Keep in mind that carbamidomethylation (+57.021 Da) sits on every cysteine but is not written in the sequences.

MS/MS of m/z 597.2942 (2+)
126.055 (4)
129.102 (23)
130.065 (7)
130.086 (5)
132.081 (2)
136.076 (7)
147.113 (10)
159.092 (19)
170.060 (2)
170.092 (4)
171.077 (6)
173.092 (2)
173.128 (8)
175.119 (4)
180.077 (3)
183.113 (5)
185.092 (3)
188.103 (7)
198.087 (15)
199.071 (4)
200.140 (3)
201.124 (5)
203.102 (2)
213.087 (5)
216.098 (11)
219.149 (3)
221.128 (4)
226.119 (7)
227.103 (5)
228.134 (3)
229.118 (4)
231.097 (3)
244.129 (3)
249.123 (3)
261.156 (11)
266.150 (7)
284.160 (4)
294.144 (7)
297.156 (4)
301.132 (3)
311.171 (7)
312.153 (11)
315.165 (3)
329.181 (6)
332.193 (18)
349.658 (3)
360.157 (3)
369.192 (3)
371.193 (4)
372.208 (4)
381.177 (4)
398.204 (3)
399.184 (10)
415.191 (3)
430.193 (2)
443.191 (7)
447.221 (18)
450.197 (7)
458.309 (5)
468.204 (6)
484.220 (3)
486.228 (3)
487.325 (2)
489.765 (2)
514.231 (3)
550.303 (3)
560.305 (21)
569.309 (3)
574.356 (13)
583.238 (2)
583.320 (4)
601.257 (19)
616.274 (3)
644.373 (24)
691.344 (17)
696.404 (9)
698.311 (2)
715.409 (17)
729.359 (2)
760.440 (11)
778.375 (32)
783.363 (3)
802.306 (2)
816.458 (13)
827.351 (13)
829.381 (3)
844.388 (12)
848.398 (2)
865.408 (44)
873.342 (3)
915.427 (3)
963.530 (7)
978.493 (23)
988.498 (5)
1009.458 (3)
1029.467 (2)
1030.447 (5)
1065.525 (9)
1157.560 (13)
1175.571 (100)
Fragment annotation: y1-H2O+ at 129.102, y1-NH3+ at 130.086, y1+ at 147.113, a2+ at 188.103, b2-H2O+ at 198.087, b2-NH3+ at 199.071, b2+ at 216.098, y2-NH3+ at 244.129, y2+ at 261.156, b3-H2O+ at 311.171, b3-NH3+ at 312.153, y3-NH3+ at 315.165, b3+ at 329.181, y3+ at 332.193, internal-MLD at 360.157, y7-NH3++ at 381.177, b4-H2O+ at 398.204, b4-NH3+ at 399.184, y4-NH3+ at 430.193, y4+ at 447.221, y5+ at 560.305, b6-H2O+ at 616.274, y6+ at 691.344, b7-H2O+ at 729.359, y7+ at 778.375, b8-H2O+ at 844.388, y8+ at 865.408, b9-H2O+ at 915.427, y9+ at 978.493, b10-H2O+ at 1029.467, b10-NH3+ at 1030.447, y10+ at 1065.525
Possible sequences: {"QSLSSMLDANK": "99%"}
Modified residues: none; Theoretical neutral mass: 1192.5758 Da; Precursor error: -1.6 ppm; Matched intensity: 42%; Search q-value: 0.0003; Precursor neutral mass: 1192.574 Da; Residues whose order the peaks leave open: none

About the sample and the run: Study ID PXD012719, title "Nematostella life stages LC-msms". Source organism: Nematostella vectensis. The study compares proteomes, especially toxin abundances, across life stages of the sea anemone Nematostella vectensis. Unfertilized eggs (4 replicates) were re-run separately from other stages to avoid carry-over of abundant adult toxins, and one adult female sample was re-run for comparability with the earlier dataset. Digestion of the proteins employed trypsin. For these measurements the instrument was Q Exactive. The peak lists were processed by MaxQuant, which moves fragments of known charge to their 1+ m/z.